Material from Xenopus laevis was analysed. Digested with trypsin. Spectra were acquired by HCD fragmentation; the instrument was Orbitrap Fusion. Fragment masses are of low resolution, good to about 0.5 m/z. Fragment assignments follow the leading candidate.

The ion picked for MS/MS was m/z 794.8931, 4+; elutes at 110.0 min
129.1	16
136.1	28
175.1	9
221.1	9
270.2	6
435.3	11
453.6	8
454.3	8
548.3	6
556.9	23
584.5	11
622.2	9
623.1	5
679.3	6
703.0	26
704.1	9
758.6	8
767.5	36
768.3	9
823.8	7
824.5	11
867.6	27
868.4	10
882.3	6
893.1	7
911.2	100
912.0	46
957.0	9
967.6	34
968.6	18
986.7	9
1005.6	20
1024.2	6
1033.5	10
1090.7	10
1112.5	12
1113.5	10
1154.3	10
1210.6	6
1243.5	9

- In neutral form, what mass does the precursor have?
  Using (m/z − 1.00728) × 4, the mass is 3175.543 Da.

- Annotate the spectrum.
  imm(Y): 136.1
y1: 175.1
b2: 221.1
y3: 435.3
y7++: 453.6
b10++: 556.9
b11++: 622.2
b12++: 679.3
y12++: 703.0
y13++: 767.5
y14++: 823.8
y15++: 867.6
y23+++: 882.3
y16++: 911.2
y17++: 967.6
b18++: 986.7
y18-H2O++: 1024.2
y18++: 1033.5
b10: 1112.5
b10 13C: 1113.5
y20++: 1154.3
y21++: 1210.6
b11: 1243.5

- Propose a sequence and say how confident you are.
    YGAQLSHIQNMISSLEAQLADLRSDMER (prob. 99%)

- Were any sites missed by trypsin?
  Yes; the enzyme missed 1, after R23.